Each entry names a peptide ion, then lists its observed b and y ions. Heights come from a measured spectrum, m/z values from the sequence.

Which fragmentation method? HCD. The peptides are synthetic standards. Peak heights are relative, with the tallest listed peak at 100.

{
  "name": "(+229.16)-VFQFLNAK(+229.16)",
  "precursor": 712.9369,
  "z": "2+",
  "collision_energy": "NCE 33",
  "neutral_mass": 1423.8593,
  "peakList": [[329.239, 100, "b1"], [376.276, 41, "y1"], [447.313, 29, "y2"], [476.307, 40, "b2"], [561.356, 49, "y3"], [604.366, 51, "b3"], [674.440, 43, "y4"], [751.434, 40, "b4"], [821.508, 44, "y5"], [864.518, 27, "b5"], [949.567, 28, "y6"], [978.561, 21, "b6"], [1049.598, 16, "b7"], [1096.635, 70, "y7"]]
}

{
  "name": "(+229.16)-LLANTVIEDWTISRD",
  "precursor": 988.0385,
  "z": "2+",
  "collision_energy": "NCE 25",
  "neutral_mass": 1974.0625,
  "peakList": [[343.254, 33, "b1"], [377.178, 8, "y3"], [456.338, 26, "b2"], [527.375, 24, "b3"], [591.310, 5, "y5"], [641.418, 14, "b4"], [742.466, 10, "b5"], [777.389, 100, "y6"], [841.534, 18, "b6"], [892.416, 14, "y7"], [921.520, 46, "b14(2+)"], [954.619, 15, "b7"], [1021.458, 9, "y8"], [1083.661, 10, "b8"], [1134.543, 13, "y9"], [1198.688, 70, "b9"], [1233.611, 8, "y10"], [1334.659, 8, "y11"], [1448.702, 10, "y12"], [1519.739, 14, "y13"], [1632.823, 15, "y14"]]
}

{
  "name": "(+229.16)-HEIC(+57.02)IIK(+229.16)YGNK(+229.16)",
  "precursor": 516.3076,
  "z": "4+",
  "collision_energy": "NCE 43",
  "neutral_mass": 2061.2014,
  "peakList": [[184.118, 7, "b1(2+)"], [248.639, 19, "b2(2+)"], [305.182, 9, "b3(2+)"], [367.229, 63, "b1"], [376.276, 15, "y1"], [385.197, 15, "b4(2+)"], [490.319, 13, "y2"], [496.272, 100, "b2"], [498.281, 4, "b6(2+)"], [534.334, 47, "y5(2+)"], [547.340, 30, "y3"], [590.876, 40, "y6(2+)"], [609.356, 39, "b3"], [647.418, 14, "y7(2+)"], [676.910, 1, "b7(2+)"], [710.403, 23, "y4"], [727.434, 12, "y8(2+)"], [769.386, 18, "b4"], [882.471, 4, "b5"], [1067.661, 1, "y5"]]
}

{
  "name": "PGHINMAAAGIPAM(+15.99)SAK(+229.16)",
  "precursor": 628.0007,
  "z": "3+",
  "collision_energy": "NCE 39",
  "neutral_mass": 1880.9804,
  "peakList": [[155.081, 4, "b2"], [292.140, 28, "b3"], [325.658, 6, "b6(2+)"], [341.194, 12, "y4(2+)"], [361.176, 11, "b7(2+)"], [376.276, 65, "y1"], [376.712, 5, "y5(2+)"], [396.695, 10, "b8(2+)"], [405.224, 17, "b4"], [425.239, 54, "y6(2+)"], [432.213, 3, "b9(2+)"], [447.313, 47, "y2"], [460.724, 3, "b10(2+)"], [519.267, 14, "b5"], [534.345, 100, "y3"], [650.308, 14, "b6"], [681.380, 26, "y4"], [682.367, 7, "y12(2+)"], [718.345, 4, "b15(2+)"], [721.345, 18, "b7"], [752.417, 17, "y5"], [792.382, 18, "b8"], [849.470, 18, "y6"], [863.419, 11, "b9"], [864.460, 4, "y15(2+)"], [920.441, 55, "b10"], [1033.525, 9, "b11"]]
}

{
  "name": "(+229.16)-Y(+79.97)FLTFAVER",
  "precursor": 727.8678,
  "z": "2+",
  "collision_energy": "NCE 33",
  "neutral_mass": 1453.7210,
  "peakList": [[175.119, 100, "y1"], [304.162, 18, "y2"], [403.230, 11, "y3"], [473.200, 22, "b1"], [474.267, 16, "y4"], [620.268, 11, "b2"], [621.336, 14, "y5"], [722.383, 15, "y6"], [733.352, 18, "b3"], [834.400, 17, "b4"], [835.467, 9, "y7"], [981.468, 11, "b5"], [982.536, 13, "y8"], [1052.505, 23, "b6"], [1151.574, 12, "b7"], [1280.617, 18, "b8"]]
}

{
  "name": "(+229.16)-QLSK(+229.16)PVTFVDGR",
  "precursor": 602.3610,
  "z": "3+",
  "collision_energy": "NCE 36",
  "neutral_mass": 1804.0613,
  "peakList": [[120.081, 5, "imm(F)"], [175.119, 10, "y1"], [232.140, 100, "y2"], [347.167, 2, "y3"], [358.229, 16, "b1"], [446.236, 1, "y4"], [458.305, 25, "b4(2+)"], [471.313, 7, "b2"], [506.831, 1, "b5(2+)"], [556.366, 12, "b6(2+)"], [558.345, 5, "b3"], [593.304, 2, "y5"], [606.889, 17, "b7(2+)"], [624.369, 2, "y9(2+)"], [667.885, 6, "y10(2+)"], [680.424, 13, "b8(2+)"], [694.352, 5, "y6"], [724.427, 10, "y11(2+)"], [729.958, 6, "b9(2+)"], [787.471, 53, "b10(2+)"], [793.420, 3, "y7"], [815.982, 7, "b11(2+)"], [890.473, 18, "y8"], [915.603, 2, "b4"]]
}

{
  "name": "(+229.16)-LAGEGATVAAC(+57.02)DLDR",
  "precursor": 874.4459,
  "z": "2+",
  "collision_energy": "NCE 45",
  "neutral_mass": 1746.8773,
  "peakList": [[175.119, 100, "y1"], [290.146, 8, "y2"], [343.254, 44, "b1"], [403.230, 49, "y3"], [414.291, 22, "b2"], [471.313, 14, "b3"], [518.257, 6, "y4"], [600.355, 18, "b4"], [657.377, 23, "b5"], [678.288, 3, "y5"], [728.414, 24, "b6"], [749.325, 3, "y6"], [820.362, 5, "y7"], [829.462, 26, "b7"], [919.430, 3, "y8"], [928.530, 5, "b8"], [999.567, 3, "b9"], [1020.478, 2, "y9"], [1091.515, 1, "y10"], [1148.536, 4, "y11"], [1277.579, 1, "y12"], [1334.600, 3, "y13"], [1405.638, 2, "y14"]]
}

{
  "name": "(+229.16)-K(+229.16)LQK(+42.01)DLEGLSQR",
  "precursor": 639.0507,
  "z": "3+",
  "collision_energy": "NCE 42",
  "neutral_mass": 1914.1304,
  "peakList": [[175.119, 65, "y1"], [294.218, 36, "b1(2+)"], [303.178, 9, "y2"], [350.760, 19, "b2(2+)"], [390.210, 11, "y3"], [414.789, 26, "b3(2+)"], [499.842, 11, "b4(2+)"], [503.294, 4, "y4"], [557.355, 100, "b5(2+)"], [560.315, 38, "y5"], [587.428, 9, "b1"], [613.897, 15, "b6(2+)"], [678.419, 18, "b7(2+)"], [689.358, 10, "y6"], [700.512, 3, "b2"], [706.929, 24, "b8(2+)"], [763.471, 3, "b9(2+)"], [802.442, 27, "y7"], [806.987, 1, "b10(2+)"], [828.571, 3, "b3"], [871.017, 4, "b11(2+)"], [917.469, 10, "y8"], [1087.574, 7, "y9"], [1113.703, 3, "b5"], [1215.633, 3, "y10"], [1328.717, 5, "y11"]]
}

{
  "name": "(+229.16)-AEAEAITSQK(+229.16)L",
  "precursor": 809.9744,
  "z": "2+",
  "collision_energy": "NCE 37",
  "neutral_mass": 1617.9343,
  "peakList": [[301.207, 51, "b1"], [403.253, 3, "y5(2+)"], [430.250, 78, "b2"], [489.360, 43, "y2"], [501.287, 40, "b3"], [617.418, 24, "y3"], [630.330, 90, "b4"], [701.367, 100, "b5"], [704.450, 43, "y4"], [744.427, 43, "b10(2+)"], [805.498, 75, "y5"], [814.451, 72, "b6"], [915.498, 27, "b7"], [918.582, 25, "y6"], [989.619, 33, "y7"], [1002.531, 9, "b8"], [1118.662, 17, "y8"], [1130.589, 9, "b9"], [1189.699, 24, "y9"], [1318.742, 17, "y10"]]
}

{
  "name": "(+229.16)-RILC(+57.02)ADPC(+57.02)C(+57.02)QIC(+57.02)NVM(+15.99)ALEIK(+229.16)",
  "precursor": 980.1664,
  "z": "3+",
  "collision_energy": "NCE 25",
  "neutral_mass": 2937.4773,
  "peakList": [[376.276, 24, "y1"], [479.771, 100, "b6(2+)"], [489.360, 17, "y2"], [612.439, 5, "b3"], [618.402, 17, "y3"], [661.854, 5, "y9(2+)"], [688.328, 2, "b9(2+)"], [731.486, 12, "y4"], [752.357, 12, "b10(2+)"], [802.524, 17, "y5"], [808.899, 19, "b11(2+)"], [888.914, 7, "b12(2+)"], [945.936, 14, "b13(2+)"], [949.559, 21, "y6"], [958.534, 62, "b6"], [990.982, 29, "y14(2+)"], [995.470, 24, "b14(2+)"], [1048.627, 5, "y7"], [1068.988, 10, "b15(2+)"], [1104.506, 5, "b16(2+)"], [1161.048, 7, "b17(2+)"], [1162.670, 5, "y8"], [1225.570, 7, "b18(2+)"], [1282.112, 5, "b19(2+)"], [1322.701, 12, "y9"]]
}

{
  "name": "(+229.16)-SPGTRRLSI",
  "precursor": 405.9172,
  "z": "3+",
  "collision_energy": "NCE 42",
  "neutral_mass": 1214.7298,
  "peakList": [[132.102, 14, "y1"], [219.134, 9, "y2"], [317.202, 100, "b1"], [364.716, 11, "b5(2+)"], [373.238, 11, "y6(2+)"], [401.748, 1, "y7(2+)"], [414.255, 2, "b2"], [442.767, 3, "b6(2+)"], [450.275, 6, "y8(2+)"], [471.276, 17, "b3"], [488.319, 4, "y4"], [499.309, 1, "b7(2+)"], [572.324, 4, "b4"], [728.425, 5, "b5"], [884.526, 1, "b6"]]
}

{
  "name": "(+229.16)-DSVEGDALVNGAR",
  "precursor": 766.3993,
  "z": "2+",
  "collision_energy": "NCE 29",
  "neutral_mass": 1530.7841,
  "peakList": [[175.119, 22, "y1"], [246.156, 2, "y2"], [303.178, 6, "y3"], [345.197, 100, "b1"], [417.220, 6, "y4"], [432.229, 17, "b2"], [516.289, 5, "y5"], [531.298, 16, "b3"], [629.373, 4, "y6"], [660.340, 24, "b4"], [700.410, 90, "y7"], [717.362, 4, "b5"], [815.437, 4, "y8"], [832.389, 76, "b6"], [872.458, 29, "y9"], [903.426, 30, "b7"], [1001.501, 21, "y10"], [1016.510, 31, "b8"], [1100.569, 12, "y11"], [1115.578, 17, "b9"], [1187.601, 85, "y12"], [1229.621, 7, "b10"], [1286.643, 4, "b11"], [1357.680, 11, "b12"]]
}

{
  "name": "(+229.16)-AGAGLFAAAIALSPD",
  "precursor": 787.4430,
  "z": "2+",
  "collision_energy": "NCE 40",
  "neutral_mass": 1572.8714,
  "peakList": [[231.098, 100, "y2"], [301.207, 6, "b1"], [318.130, 16, "y3"], [358.229, 5, "b2"], [429.266, 8, "b3"], [486.287, 16, "b4"], [599.371, 71, "b5"], [746.440, 57, "b6"], [817.477, 48, "b7"], [888.514, 48, "b8"], [959.551, 79, "b9"], [1072.635, 10, "b10"], [1143.672, 10, "b11"]]
}

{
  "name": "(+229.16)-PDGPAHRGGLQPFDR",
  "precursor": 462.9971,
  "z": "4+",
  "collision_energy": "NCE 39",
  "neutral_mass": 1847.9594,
  "peakList": [[175.119, 85, "y1"], [267.637, 10, "y4(2+)"], [290.146, 20, "y2"], [320.845, 3, "b7(3+)"], [339.852, 2, "b8(3+)"], [358.860, 4, "b9(3+)"], [402.714, 4, "b6(2+)"], [437.214, 38, "y3"], [442.250, 100, "b2"], [480.764, 8, "b7(2+)"], [499.271, 90, "b3"], [508.255, 1, "y14(3+)"], [509.275, 6, "b8(2+)"], [523.281, 3, "y9(2+)"], [534.267, 84, "y4"], [537.786, 39, "b9(2+)"], [591.810, 3, "y10(2+)"], [594.328, 11, "b10(2+)"], [596.324, 4, "b4"], [627.329, 5, "y11(2+)"], [658.357, 3, "b11(2+)"], [667.361, 22, "b5"], [704.366, 1, "y13(2+)"], [804.420, 5, "b6"], [889.453, 6, "y8"]]
}